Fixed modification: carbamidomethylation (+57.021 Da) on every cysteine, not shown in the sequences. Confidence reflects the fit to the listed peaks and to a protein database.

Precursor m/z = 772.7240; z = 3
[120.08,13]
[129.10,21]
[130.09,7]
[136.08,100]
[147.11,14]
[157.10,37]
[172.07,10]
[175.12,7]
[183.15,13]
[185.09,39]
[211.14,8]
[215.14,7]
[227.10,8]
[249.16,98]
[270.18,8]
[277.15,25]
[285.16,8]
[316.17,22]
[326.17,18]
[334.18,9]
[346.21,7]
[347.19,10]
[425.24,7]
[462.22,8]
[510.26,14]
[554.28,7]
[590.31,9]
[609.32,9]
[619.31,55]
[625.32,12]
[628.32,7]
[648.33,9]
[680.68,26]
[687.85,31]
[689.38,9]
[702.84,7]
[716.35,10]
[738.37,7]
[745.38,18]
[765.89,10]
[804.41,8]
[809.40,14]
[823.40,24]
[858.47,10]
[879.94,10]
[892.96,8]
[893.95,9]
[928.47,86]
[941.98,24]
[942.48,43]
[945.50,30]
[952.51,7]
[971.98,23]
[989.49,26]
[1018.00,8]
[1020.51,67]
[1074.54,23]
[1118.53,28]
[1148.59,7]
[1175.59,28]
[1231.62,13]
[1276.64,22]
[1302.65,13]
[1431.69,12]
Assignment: YLPSPLDVEAIEGQDVKDAEK
Certainty: 0.99
Modifications: none | Chemical formula: C102H162N24O37 | Matched intensity: 65% | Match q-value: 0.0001 | Protein's organism: Streptomyces albidoflavus | Order taken from the database: Y1-L2, G13-Q14, A19-E20
Annotation:
[120.08,13] = ?
[129.10,21] = y1-H2O
[130.09,7] = y1-NH3
[136.08,100] = immonium Y
[147.11,14] = y1
[157.10,37] = internal PS-CO
[172.07,10] = ?
[175.12,7] = ?
[183.15,13] = internal LP-CO
[185.09,39] = internal PS
[211.14,8] = internal LP
[215.14,7] = ?
[227.10,8] = ?
[249.16,98] = a2
[270.18,8] = ?
[277.15,25] = b2
[285.16,8] = ?
[316.17,22] = ?
[326.17,18] = internal PLD
[334.18,9] = ?
[346.21,7] = a3
[347.19,10] = y3
[425.24,7] = internal PLDV
[462.22,8] = y4
[510.26,14] = internal PSPLD
[554.28,7] = internal PLDVE
[590.31,9] = y5
[609.32,9] = internal PSPLDV
[619.31,55] = ?
[625.32,12] = internal PLDVEA
[628.32,7] = ?
[648.33,9] = y18+++
[680.68,26] = y19+++
[687.85,31] = ?
[689.38,9] = y6
[702.84,7] = ?
[716.35,10] = y13++
[738.37,7] = ?
[745.38,18] = ?
[765.89,10] = y14++
[804.41,8] = y7
[809.40,14] = ?
[823.40,24] = y15++
[858.47,10] = ?
[879.94,10] = y16++
[892.96,8] = ?
[893.95,9] = ?
[928.47,86] = y17++
[941.98,24] = ?
[942.48,43] = ?
[945.50,30] = ?
[952.51,7] = ?
[971.98,23] = y18++
[989.49,26] = y9
[1018.00,8] = ?
[1020.51,67] = y19++
[1074.54,23] = ?
[1118.53,28] = y10
[1148.59,7] = ?
[1175.59,28] = ?
[1231.62,13] = y11
[1276.64,22] = ?
[1302.65,13] = y12
[1431.69,12] = y13

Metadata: Digested with trypsin. Spectra were acquired by HCD fragmentation; the instrument was Orbitrap Exploris 480.